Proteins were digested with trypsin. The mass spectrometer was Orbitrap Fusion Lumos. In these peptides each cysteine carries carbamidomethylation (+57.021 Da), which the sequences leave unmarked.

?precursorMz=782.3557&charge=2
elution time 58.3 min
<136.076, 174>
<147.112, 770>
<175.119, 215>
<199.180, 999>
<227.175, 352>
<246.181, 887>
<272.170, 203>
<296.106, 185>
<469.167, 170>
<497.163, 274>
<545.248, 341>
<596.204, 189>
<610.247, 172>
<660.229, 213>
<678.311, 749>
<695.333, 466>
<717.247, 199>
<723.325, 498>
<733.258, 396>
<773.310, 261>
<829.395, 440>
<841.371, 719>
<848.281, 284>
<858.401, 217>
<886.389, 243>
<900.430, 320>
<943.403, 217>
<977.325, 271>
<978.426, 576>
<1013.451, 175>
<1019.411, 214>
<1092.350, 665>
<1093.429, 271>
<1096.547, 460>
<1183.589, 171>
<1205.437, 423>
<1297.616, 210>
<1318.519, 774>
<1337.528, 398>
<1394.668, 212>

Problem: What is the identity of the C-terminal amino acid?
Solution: The residue is lysine (K).

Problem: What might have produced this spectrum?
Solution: ILDEDHYGMEDVK
Confidence in the match: 99%

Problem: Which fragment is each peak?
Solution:
ion	m/z
y1	147.112
y2	246.181
y6	678.311
y7	841.371
y8	978.426
y11	1337.528
b2	227.175
b6	723.325
b7	886.389
b8	943.403
b11	1318.519
a2	199.180
a6	695.333
a7	858.401
DEDH internal	497.163
imm(Y)	136.076

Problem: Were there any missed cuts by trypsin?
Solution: No.

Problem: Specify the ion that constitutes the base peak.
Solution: m/z 199.180 corresponds to a2, i.e. the first 2 residues (IL), charge 1+, minus CO.